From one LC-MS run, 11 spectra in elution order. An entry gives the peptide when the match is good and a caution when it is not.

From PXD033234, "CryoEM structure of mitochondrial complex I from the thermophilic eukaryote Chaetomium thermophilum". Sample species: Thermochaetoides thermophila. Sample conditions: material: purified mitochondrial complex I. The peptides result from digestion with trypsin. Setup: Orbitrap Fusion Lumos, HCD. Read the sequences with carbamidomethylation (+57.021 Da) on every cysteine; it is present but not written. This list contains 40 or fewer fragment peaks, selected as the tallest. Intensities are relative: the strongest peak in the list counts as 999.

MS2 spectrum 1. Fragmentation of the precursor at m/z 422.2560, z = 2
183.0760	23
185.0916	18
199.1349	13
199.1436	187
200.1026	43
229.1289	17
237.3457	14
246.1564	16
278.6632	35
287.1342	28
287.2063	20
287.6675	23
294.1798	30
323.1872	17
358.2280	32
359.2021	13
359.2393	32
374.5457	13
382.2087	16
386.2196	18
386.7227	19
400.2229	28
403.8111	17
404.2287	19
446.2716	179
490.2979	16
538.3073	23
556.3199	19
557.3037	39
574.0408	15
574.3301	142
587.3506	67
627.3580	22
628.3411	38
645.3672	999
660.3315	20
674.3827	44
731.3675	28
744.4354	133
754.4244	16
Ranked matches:
1. VVAQSLAR: near certain
Chemical formula: C36H66N12O11
Theoretical neutral mass: 842.4974 Da
Intensity explained: 79%
Source protein: Uncharacterized protein (CTHT_0040850, G0SA34)
Taxon: Chaetomium thermophilum
Ion assignments: 199.1436 = b2, 200.1026 = int AQ, 229.1289 = y2-NH3, 246.1564 = y2, 278.6632 = y5-H2O^2, 287.1342 = int AQS, 287.6675 = y5^2, 323.1872 = y6^2, 359.2393 = y3, 446.2716 = y4, 556.3199 = y5-H2O, 557.3037 = y5-NH3, 574.3301 = y5, 627.3580 = y6-H2O, 628.3411 = y6-NH3, 645.3672 = y6, 744.4354 = y7

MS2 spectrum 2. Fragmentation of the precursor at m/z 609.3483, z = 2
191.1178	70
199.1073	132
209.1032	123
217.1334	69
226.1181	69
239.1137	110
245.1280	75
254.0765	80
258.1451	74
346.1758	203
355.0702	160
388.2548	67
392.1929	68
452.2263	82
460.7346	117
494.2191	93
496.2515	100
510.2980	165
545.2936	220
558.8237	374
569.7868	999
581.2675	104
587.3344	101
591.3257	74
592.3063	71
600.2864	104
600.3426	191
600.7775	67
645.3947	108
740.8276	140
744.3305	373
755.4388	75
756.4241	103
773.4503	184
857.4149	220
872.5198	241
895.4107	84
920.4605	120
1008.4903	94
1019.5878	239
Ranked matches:
1. TPFVQKELQK: near certain
Chemical formula: C56H92N14O16
Theoretical neutral mass: 1216.6816 Da
Intensity explained: 35%
Source protein: Heat shock protein 70-like protein (CTHT_0015230, G0S1X9)
Taxon: Chaetomium thermophilum
Ion assignments: 199.1073 = b2, 258.1451 = y2-NH3, 346.1758 = b3, 388.2548 = y3, 510.2980 = y8^2, 558.8237 = y9^2, 600.3426 = parent-H2O^2, 645.3947 = y5, 755.4388 = y6-H2O, 756.4241 = y6-NH3, 773.4503 = y6, 872.5198 = y7, 1019.5878 = y8
Probably mixed in: THM[Oxidation]EELKEHTNNVLYENYR (4+, m/z 609.79): 239.1137 = b2, 452.2263 = y3, 581.2675 = y4, 744.3305 = y5, 857.4149 = y6

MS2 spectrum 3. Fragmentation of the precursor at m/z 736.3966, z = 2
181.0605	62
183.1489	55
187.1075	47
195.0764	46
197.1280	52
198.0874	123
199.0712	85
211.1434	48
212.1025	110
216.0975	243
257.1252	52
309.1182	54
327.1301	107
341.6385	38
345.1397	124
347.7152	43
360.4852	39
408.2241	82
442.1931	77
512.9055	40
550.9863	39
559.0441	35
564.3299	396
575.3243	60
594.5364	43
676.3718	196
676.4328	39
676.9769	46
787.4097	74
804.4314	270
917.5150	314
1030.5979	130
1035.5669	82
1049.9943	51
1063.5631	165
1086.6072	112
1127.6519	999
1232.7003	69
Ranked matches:
1. [Acetyl]-SSQPLLQTSQGKR: near certain
Chemical formula: C61H106N20O22
Theoretical neutral mass: 1470.7791 Da
Intensity explained: 71%
Source protein: Putative vacuolar transporter chaperone protein (CTHT_0045930, G0S9H7)
Taxon: Chaetomium thermophilum
Ion assignments: 183.1489 = int PL-CO, 198.0874 = int SQ-H2O, 199.0712 = b2-H2O, 211.1434 = int PL, 216.0975 = int SQ, 327.1301 = b3-H2O, 345.1397 = b3, 442.1931 = b4, 564.3299 = y10^2, 575.3243 = y5, 676.3718 = y6, 787.4097 = y7-NH3, 804.4314 = y7, 917.5150 = y8, 1030.5979 = y9, 1127.6519 = y10

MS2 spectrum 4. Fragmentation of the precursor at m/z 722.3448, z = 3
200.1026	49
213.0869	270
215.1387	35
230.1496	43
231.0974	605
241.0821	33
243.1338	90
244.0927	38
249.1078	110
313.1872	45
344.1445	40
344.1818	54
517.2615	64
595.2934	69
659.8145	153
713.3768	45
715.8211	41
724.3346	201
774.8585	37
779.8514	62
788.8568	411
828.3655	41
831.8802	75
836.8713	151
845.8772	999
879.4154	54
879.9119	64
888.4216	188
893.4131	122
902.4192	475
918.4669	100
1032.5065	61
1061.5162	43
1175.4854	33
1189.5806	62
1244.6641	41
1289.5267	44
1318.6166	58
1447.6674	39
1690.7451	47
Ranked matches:
1. ATTKDTRDTAQEEENLIET: near certain
Chemical formula: C87H145N25O39
Theoretical neutral mass: 2164.0131 Da
Intensity explained: 77%
Source protein: Vacuolar proton pump subunit B (CTHT_0005300, G0RY39)
Taxon: Chaetomium thermophilum
Ion assignments: 200.1026 = int AQ, 215.1387 = int IE-CO, 230.1496 = int TK, 231.0974 = y2-H2O, 243.1338 = int IE, 244.0927 = int EN, 249.1078 = y2, 344.1818 = y3-H2O, 517.2615 = b5, 595.2934 = b11^2, 659.8145 = b12^2, 715.8211 = b13-NH3^2, 724.3346 = b13^2, 779.8514 = b14-H2O^2, 788.8568 = b14^2, 836.8713 = b15-H2O^2, 845.8772 = b15^2, 893.4131 = b16-H2O^2, 902.4192 = b16^2, 1061.5162 = b10, 1189.5806 = b11, 1318.6166 = b12, 1447.6674 = b13, 1690.7451 = b15

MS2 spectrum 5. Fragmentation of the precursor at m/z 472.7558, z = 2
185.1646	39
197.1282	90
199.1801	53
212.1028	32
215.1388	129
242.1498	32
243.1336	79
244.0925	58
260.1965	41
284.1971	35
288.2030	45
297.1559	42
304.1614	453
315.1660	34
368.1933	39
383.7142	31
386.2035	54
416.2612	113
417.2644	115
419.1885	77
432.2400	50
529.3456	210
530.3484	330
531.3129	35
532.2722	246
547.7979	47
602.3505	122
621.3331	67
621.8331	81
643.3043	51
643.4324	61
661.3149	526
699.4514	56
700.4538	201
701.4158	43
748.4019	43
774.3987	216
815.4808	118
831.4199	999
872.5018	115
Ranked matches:
1. IGIELDER: near certain
Chemical formula: C40H69N11O15
Theoretical neutral mass: 943.4975 Da
Intensity explained: 54%
Source protein: Dihydrolipoamide dehydrogenase (CTHT_0048590, G0SB20)
Taxon: Chaetomium thermophilum
Ion assignments: 215.1388 = int IE-CO, 243.1336 = int IE, 284.1971 = b3, 304.1614 = y2, 419.1885 = y3, 532.2722 = y4, 643.3043 = y5-H2O, 661.3149 = y5, 774.3987 = y6, 831.4199 = y7
Probably mixed in: AGDGLIQIR (2+, m/z 471.77): 244.0925 = b3, 288.2030 = y2, 416.2612 = y3, 529.3456 = y4, 699.4514 = y6

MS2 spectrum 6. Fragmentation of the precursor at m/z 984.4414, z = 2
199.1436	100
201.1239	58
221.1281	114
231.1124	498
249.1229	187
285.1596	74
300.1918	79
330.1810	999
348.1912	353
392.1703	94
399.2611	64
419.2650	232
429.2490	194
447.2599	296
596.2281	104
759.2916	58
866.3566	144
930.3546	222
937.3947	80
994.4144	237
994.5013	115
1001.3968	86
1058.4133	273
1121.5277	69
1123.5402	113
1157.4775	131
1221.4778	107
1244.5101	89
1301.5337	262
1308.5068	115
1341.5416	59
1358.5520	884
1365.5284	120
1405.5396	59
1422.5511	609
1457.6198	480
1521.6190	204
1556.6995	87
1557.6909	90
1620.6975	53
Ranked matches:
1. FTVVVGGSYGAGNYGM[Oxidation]CGR: near certain
Chemical formula: C84H126N24O27S2
Theoretical neutral mass: 1966.8666 Da
Intensity explained: 94%
Source protein: methylcrotonoyl-CoA carboxylase (CTHT_0013320, G0S1E6)
Taxon: Chaetomium thermophilum
Ion assignments: 199.1436 = int VV, 201.1239 = int TV, 221.1281 = a2, 231.1124 = b2-H2O, 249.1229 = b2, 300.1918 = int TVV, 330.1810 = b3-H2O, 348.1912 = b3, 392.1703 = y3, 399.2611 = int TVVV, 419.2650 = a4, 429.2490 = b4-H2O, 447.2599 = b4, 596.2281 = y5, 759.2916 = y6, 866.3566 = y8-CH4SO, 930.3546 = y8, 937.3947 = y9-CH4SO, 994.4144 = y10-CH4SO, 1001.3968 = y9, 1058.4133 = y10, 1157.4775 = y11-CH4SO, 1221.4778 = y11, 1244.5101 = y12-CH4SO, 1301.5337 = y13-CH4SO, 1308.5068 = y12, 1358.5520 = y14-CH4SO, 1365.5284 = y13, 1422.5511 = y14, 1457.6198 = y15-CH4SO, 1521.6190 = y15, 1556.6995 = y16-CH4SO, 1557.6909 = y16-CH4SO+i, 1620.6975 = y16

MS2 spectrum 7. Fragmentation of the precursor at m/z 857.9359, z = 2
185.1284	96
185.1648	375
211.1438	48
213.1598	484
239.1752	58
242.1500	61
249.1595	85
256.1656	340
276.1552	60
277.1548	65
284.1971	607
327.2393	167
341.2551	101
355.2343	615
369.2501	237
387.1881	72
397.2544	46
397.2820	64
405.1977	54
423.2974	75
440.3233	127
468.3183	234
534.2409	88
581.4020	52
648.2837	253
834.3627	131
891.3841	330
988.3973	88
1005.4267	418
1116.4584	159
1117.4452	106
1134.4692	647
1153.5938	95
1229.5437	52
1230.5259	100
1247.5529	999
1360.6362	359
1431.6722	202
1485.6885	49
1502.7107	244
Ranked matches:
1. VLAAILENGWNEEEK: near certain
Chemical formula: C76H119N19O26
Theoretical neutral mass: 1713.8574 Da
Intensity explained: 92%
Source protein: serine--tRNA ligase (CTHT_0007410, G0RYP4)
Taxon: Chaetomium thermophilum
Ion assignments: 185.1284 = int LA, 185.1648 = a2, 213.1598 = b2, 256.1656 = int LAA, 276.1552 = y2, 284.1971 = b3, 327.2393 = a4, 355.2343 = b4, 369.2501 = int LAAI, 387.1881 = y3-H2O, 405.1977 = y3, 440.3233 = a5, 468.3183 = b5, 534.2409 = y4, 581.4020 = b6, 648.2837 = y5, 834.3627 = y6, 891.3841 = y7, 988.3973 = y8-NH3, 1005.4267 = y8, 1116.4584 = y9-H2O, 1117.4452 = y9-NH3, 1134.4692 = y9, 1229.5437 = y10-H2O, 1230.5259 = y10-NH3, 1247.5529 = y10, 1360.6362 = y11, 1431.6722 = y12, 1485.6885 = y13-NH3, 1502.7107 = y13

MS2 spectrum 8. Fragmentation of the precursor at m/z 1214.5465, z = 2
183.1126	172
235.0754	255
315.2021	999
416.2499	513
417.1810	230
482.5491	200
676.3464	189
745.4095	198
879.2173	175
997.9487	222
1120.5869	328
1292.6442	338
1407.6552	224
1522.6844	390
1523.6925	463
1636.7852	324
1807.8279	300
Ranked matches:
1. VTSM[Oxidation]WGDIDDGDDFLSELTPAK: very likely
Chemical formula: C105H158N24O40S
Theoretical neutral mass: 2427.0788 Da
Intensity explained: 80%
Source protein: Protein transport protein SEC31 (CTHT_0002660, G0RZE3)
Taxon: Chaetomium thermophilum
Ion assignments: 183.1126 = b2-H2O, 235.0754 = int SM[Oxidation], 315.2021 = y3, 416.2499 = y4, 417.1810 = b4-H2O, 745.4095 = y7, 1120.5869 = y10, 1292.6442 = y12, 1407.6552 = y13, 1522.6844 = y14, 1523.6925 = y14+i, 1807.8279 = y17

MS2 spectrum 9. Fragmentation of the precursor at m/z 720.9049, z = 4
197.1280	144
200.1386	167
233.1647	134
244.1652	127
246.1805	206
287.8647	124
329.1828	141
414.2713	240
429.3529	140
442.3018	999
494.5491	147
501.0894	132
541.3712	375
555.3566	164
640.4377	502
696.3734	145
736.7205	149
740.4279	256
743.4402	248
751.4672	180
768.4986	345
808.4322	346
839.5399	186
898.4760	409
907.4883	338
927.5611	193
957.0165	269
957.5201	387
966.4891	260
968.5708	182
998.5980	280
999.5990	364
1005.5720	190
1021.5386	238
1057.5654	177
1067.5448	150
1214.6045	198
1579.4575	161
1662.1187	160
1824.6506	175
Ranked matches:
1. KNIVDGIMGFVERPVGTVEAQVVPVVK: very likely
Chemical formula: C130H218N34O37S
Theoretical neutral mass: 2879.5943 Da
Intensity explained: 54%
Source protein: Chalcone isomerase-like protein (CTHT_0068870, G0SH64)
Taxon: Chaetomium thermophilum
Ion assignments: 197.1280 = int PV, 246.1805 = y2, 442.3018 = y4, 541.3712 = y5, 640.4377 = y6, 740.4279 = b7, 751.4672 = y7-NH3, 768.4986 = y7, 839.5399 = y8, 898.4760 = b17-H2O^2, 907.4883 = b17^2, 957.0165 = b18^2, 957.5201 = b18^2+i, 968.5708 = y9, 1005.5720 = y19^2, 1021.5386 = b19^2

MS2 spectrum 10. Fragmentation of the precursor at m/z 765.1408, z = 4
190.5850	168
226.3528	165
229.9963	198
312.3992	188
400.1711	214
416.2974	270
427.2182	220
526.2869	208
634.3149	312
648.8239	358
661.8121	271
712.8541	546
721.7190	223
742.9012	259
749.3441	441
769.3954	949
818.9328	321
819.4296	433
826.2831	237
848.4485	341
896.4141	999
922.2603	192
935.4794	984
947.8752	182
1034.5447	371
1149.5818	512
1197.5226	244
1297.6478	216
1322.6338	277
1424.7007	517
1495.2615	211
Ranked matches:
1. GSFKDVDFPSLEVVLGAFDVSSTEDIRK: very likely
Chemical formula: C137H213N33O46
Theoretical neutral mass: 3056.5342 Da
Intensity explained: 76%
Source protein: Putative cell wall protein (CTHT_0063570, G0SEF6)
Taxon: Chaetomium thermophilum
Ion assignments: 416.2974 = y3, 427.2182 = int PSLE, 526.2869 = int PSLEV, 634.3149 = b6, 648.8239 = y11^2, 661.8121 = b12^2, 712.8541 = y13^2, 749.3441 = b7, 769.3954 = y14^2, 818.9328 = y15^2, 819.4296 = y15^2+i, 848.4485 = y7, 896.4141 = b8, 935.4794 = y8, 1034.5447 = y9, 1149.5818 = y10, 1322.6338 = b12, 1424.7007 = y13

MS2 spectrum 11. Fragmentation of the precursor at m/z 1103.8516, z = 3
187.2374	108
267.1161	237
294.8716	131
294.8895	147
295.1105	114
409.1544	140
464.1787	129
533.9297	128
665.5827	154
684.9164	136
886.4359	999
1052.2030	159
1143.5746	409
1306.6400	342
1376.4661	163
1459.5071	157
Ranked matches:
1. MYNADVFEYILDSPMTLYGSIPFMQAHR: toss-up
Ion assignments: 267.1161 = a2, 295.1105 = b2, 409.1544 = b3, 464.1787 = int YNAD, 886.4359 = y7, 1143.5746 = y10, 1306.6400 = y11